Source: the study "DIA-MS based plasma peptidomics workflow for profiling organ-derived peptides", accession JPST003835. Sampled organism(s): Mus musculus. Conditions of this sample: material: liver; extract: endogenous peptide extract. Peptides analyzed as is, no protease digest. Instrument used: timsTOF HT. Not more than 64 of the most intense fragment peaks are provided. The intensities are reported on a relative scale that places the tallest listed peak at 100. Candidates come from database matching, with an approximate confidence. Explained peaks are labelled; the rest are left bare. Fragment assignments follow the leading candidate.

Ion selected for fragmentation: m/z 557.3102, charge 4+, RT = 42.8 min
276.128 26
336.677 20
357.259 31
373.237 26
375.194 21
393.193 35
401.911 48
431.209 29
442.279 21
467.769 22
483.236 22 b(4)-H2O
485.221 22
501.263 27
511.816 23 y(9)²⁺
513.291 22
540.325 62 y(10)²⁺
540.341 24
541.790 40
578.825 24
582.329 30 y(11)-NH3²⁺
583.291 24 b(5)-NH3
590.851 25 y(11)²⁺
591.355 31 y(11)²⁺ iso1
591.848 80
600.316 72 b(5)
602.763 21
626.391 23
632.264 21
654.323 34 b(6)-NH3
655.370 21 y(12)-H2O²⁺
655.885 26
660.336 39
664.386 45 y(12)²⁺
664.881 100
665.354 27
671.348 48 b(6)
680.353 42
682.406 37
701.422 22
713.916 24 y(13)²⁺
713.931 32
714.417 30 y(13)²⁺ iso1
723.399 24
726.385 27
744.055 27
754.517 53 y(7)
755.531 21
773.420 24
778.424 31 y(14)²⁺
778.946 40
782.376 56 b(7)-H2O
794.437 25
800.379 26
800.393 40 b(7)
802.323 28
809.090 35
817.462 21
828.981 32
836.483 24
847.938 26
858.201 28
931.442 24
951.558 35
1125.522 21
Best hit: QPFQVAEVFTGHMGKLVPLK, 0.90
Formula: C104H164N26O26S
Error: +3.9 ppm
Share of listed intensity explained: 32%
Organism: Mus musculus
Observed mass: 2225.212 Da